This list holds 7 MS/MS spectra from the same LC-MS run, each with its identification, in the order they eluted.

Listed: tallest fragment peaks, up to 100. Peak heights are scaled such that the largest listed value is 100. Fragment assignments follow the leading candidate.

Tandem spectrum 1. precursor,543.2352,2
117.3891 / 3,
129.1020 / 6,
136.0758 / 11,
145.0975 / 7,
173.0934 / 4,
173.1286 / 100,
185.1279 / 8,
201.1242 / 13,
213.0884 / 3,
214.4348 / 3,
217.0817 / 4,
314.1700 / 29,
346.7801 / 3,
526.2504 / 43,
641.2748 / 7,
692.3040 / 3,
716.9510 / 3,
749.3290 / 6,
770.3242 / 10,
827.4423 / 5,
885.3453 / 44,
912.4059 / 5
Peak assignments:
ion	m/z
a2	173.1286
y1	185.1279
b2	201.1242
int DP	213.0884
y2	314.1700
y4	526.2504
y5	641.2748
y6	770.3242
y7	885.3453
Ranked matches:
1. TVDEDPDER[Label:13C(6)15N(4)] (prob. 0.99)
Calculated mass: 1084.4548 Da
Share of listed intensity explained: 80%

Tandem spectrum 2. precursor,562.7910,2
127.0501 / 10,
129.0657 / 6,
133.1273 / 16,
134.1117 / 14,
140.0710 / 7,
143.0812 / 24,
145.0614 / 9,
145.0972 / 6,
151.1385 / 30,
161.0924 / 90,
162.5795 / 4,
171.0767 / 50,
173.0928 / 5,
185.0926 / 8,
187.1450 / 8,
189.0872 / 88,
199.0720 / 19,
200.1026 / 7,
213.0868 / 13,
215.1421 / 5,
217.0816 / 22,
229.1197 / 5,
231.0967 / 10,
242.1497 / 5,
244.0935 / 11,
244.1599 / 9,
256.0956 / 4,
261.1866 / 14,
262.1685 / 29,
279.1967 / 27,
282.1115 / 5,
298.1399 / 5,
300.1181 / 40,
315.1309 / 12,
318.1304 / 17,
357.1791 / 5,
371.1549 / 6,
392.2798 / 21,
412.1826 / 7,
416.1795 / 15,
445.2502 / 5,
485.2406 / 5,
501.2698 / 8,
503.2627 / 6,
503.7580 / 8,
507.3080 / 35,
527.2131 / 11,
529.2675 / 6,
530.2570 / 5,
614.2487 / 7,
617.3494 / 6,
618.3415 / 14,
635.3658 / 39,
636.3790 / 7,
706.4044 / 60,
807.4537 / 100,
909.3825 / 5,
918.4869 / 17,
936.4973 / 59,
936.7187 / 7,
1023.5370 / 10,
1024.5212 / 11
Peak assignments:
ion	m/z
y1-18	133.1273
y1-17	134.1117
int TA-28	145.0972
y1	151.1385
a2	161.0924
b2-18	171.0767
int TA	173.0928
b2	189.0872
int SE-18	199.0720
int AQ	200.1026
int ET-18	213.0868
int SE	217.0816
int DI	229.1197
int ET	231.0967
int IQ	242.1497
int QD	244.0935
y2-18	261.1866
y2-17	262.1685
y2	279.1967
b3-18	300.1181
int AQD	315.1309
b3	318.1304
int QDI	357.1791
y3	392.2798
int TAQD	416.1795
y9-18^2	503.2627
y9-17^2	503.7580
y4	507.3080
y5-18	617.3494
y5-17	618.3415
y5	635.3658
y6	706.4044
y7	807.4537
y8-18	918.4869
y8	936.4973
y9	1023.5370
Ranked matches:
1. TSETAQDIQK[Label:2H(4)] (prob. 0.99)
Calculated mass: 1123.5659 Da
Share of listed intensity explained: 83%

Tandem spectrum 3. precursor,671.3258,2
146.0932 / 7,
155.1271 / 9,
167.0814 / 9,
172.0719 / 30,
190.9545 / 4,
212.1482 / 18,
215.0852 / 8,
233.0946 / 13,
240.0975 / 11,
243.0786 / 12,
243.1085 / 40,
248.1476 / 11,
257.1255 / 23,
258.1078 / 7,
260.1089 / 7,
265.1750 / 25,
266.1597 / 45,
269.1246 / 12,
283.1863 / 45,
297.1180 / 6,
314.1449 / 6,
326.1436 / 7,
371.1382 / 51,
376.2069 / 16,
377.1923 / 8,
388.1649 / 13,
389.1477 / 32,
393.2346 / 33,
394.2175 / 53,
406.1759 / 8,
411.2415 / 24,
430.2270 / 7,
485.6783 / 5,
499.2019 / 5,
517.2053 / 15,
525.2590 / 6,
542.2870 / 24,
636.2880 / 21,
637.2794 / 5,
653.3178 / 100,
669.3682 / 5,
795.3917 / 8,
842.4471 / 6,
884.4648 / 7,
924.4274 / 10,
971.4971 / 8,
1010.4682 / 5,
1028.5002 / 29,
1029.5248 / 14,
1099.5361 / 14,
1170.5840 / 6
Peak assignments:
ion	m/z
y1	155.1271
b2	172.0719
y2	212.1482
b3	243.1085
b4-17	297.1180
b4	314.1449
y7	669.3682
y9	884.4648
y10	971.4971
y11	1028.5002
y12	1099.5361
y13	1170.5840
Ranked matches:
1. GNAAGSSQTGDALGK[Label:13C(6)15N(2)] (prob. 0.98)
Calculated mass: 1340.6412 Da
Share of listed intensity explained: 20%

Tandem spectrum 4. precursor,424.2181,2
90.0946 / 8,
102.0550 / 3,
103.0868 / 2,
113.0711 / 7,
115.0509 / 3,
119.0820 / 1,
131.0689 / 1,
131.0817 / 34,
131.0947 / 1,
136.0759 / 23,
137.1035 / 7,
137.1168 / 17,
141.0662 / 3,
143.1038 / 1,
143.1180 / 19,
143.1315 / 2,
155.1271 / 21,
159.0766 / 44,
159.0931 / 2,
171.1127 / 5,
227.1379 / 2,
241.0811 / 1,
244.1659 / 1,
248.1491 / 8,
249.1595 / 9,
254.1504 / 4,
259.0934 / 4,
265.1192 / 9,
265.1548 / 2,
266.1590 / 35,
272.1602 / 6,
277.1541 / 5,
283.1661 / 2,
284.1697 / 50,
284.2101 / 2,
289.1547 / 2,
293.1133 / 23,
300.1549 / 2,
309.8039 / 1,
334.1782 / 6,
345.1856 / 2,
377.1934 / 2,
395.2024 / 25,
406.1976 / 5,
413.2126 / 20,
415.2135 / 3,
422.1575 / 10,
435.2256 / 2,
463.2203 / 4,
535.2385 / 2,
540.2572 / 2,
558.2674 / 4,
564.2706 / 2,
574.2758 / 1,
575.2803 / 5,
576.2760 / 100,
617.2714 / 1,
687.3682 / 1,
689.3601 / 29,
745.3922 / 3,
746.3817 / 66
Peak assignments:
ion	m/z
E immonium	102.0550
a2	131.0817
Y immonium	136.0759
y1-18	137.1168
b2-18	141.0662
int GI-28	143.1180
y1	155.1271
b2	159.0766
int GI	171.1127
int EE-18	241.0811
a3	244.1659
int IY-28	249.1595
b3-18	254.1504
int EE	259.0934
int YE-28	265.1192
y2-18	266.1590
b3	272.1602
int IY	277.1541
y2	284.1697
int YE	293.1133
int GIY	334.1782
y5^2	345.1856
y3-18	395.2024
int IYE	406.1976
y3	413.2126
parent-18^2	415.2135
int YEE	422.1575
b4	435.2256
int GIYE	463.2203
int IYEE	535.2385
y4-18	558.2674
b5	564.2706
y4	576.2760
y5	689.3601
y6	746.3817
Ranked matches:
1. TGIYEEK[Label:13C(6)15N(2)] (prob. 0.99)
Calculated mass: 846.4214 Da
Share of listed intensity explained: 89%

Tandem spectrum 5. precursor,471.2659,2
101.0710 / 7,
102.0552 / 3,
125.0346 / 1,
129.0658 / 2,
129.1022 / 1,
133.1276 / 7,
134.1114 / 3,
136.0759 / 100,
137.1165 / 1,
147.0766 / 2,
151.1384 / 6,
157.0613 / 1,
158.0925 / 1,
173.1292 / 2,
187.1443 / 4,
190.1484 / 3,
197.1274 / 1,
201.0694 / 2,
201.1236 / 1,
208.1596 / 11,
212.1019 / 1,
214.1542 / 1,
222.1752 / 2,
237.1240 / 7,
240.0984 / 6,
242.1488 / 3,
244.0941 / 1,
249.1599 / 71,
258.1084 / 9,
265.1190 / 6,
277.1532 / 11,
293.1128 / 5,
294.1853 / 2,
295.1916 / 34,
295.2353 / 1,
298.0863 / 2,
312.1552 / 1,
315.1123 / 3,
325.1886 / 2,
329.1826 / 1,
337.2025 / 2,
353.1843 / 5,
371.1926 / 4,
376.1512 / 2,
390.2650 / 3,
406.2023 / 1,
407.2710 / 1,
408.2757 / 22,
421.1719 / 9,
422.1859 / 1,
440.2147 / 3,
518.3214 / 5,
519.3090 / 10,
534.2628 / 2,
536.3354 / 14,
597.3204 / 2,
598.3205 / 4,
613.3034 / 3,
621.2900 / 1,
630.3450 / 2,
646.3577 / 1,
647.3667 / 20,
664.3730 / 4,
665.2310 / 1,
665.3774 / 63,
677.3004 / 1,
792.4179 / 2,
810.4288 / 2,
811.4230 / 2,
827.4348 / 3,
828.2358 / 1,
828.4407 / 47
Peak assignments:
ion	m/z
Q immonium	101.0710
E immonium	102.0552
y1-18	133.1276
y1-17	134.1114
Y immonium	136.0759
y1	151.1384
int LS-28	173.1292
y2-18	190.1484
int LS	201.1236
y2	208.1596
int QL-28	214.1542
int EQ-18	240.0984
int QL	242.1488
a2	249.1599
int EQ	258.1084
int YE-28	265.1190
b2	277.1532
int YE	293.1128
y3	295.1916
int QLS	329.1826
int EQL-18	353.1843
int EQL	371.1926
y4-18	390.2650
b3	406.2023
y4	408.2757
int YEQ	421.1719
y5-18	518.3214
y5-17	519.3090
y5	536.3354
y6-18	647.3667
y6	665.3774
y7-18	810.4288
y7	828.4407
Ranked matches:
1. LYEQLSGK[Label:2H(4)] (prob. 0.99)
Calculated mass: 940.5168 Da
Share of listed intensity explained: 86%

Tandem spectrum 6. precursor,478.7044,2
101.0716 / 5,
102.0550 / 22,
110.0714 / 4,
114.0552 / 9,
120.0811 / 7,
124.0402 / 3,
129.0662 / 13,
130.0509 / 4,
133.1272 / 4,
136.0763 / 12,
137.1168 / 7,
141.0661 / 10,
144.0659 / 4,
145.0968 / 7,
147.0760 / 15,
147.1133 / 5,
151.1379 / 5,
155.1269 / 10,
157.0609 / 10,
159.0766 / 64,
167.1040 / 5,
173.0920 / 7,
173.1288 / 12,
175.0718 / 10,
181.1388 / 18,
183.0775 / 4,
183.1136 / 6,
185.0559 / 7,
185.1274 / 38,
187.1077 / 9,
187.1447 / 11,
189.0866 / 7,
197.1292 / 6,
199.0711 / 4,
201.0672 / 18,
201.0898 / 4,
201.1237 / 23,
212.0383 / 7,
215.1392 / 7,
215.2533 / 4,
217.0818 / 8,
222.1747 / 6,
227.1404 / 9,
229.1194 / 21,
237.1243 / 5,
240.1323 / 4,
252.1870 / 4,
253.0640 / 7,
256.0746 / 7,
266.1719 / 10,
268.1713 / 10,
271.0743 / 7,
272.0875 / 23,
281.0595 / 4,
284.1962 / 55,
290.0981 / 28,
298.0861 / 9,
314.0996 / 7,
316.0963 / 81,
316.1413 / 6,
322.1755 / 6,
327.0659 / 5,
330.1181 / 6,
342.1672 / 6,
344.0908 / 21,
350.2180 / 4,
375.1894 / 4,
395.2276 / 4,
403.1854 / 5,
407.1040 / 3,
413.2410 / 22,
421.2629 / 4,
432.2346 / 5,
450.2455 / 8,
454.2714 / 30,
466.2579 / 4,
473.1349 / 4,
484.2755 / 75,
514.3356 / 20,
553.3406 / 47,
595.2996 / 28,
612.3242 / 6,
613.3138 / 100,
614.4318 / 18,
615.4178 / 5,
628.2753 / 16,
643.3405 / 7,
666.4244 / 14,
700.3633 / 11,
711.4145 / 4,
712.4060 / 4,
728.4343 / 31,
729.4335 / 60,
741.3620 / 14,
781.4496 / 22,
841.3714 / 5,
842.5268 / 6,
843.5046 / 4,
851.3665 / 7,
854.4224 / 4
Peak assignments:
ion	m/z
E immonium	102.0550
y1	185.1274
y2	284.1962
a2	316.0963
b2	344.0908
y3-18	395.2276
y3	413.2410
b3	473.1349
y4	484.2755
y5	613.3138
y6	841.3714
Ranked matches:
1. DC[+125.0477]EAEVR[+10.0083] (prob. 0.90)

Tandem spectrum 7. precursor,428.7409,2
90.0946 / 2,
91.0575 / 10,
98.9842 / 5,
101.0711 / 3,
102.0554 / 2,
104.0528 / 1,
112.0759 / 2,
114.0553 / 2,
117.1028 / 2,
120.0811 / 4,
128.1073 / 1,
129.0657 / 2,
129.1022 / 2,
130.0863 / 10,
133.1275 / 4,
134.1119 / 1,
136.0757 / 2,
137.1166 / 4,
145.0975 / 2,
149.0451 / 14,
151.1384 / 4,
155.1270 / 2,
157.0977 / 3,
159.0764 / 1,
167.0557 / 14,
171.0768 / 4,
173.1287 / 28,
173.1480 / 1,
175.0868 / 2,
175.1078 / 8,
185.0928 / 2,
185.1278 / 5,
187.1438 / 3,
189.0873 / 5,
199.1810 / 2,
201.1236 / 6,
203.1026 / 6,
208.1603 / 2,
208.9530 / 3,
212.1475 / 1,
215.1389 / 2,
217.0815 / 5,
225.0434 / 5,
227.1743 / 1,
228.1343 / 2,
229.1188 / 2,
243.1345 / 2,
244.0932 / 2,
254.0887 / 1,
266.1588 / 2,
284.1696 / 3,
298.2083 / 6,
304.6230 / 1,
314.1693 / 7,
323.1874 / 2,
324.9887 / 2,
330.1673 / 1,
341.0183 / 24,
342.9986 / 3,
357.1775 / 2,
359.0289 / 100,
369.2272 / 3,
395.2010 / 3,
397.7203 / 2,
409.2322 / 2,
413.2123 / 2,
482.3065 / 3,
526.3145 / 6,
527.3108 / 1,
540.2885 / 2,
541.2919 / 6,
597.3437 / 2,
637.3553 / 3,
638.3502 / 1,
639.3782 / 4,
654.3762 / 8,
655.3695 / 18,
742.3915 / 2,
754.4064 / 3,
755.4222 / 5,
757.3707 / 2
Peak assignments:
ion	m/z
E immonium	102.0554
F immonium	120.0811
y1-18	133.1275
y1-17	134.1119
y1	151.1384
a2	175.1078
b2-18	185.0928
b2	203.1026
y2	298.2083
y4	541.2919
y5-17	637.3553
y5	654.3762
y6	755.4222
Ranked matches:
1. TTLNEFK[Label:2H(4)] (prob. 0.85)
Calculated mass: 855.4640 Da
Share of listed intensity explained: 14%

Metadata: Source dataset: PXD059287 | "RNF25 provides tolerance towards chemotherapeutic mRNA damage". The sample material stems from Homo sapiens. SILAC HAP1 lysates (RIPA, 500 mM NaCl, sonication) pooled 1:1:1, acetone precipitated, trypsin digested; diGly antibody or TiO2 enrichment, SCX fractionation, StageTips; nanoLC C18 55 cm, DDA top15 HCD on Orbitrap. Sample conditions: strain: HAP1; material: cells; dose: 5 µM; time: 4 hours; extract: diGly (ubiquitin remnant) peptide enrichment. Digest: trypsin. Spectra from Q Exactive Plus, fragmentation method HCD.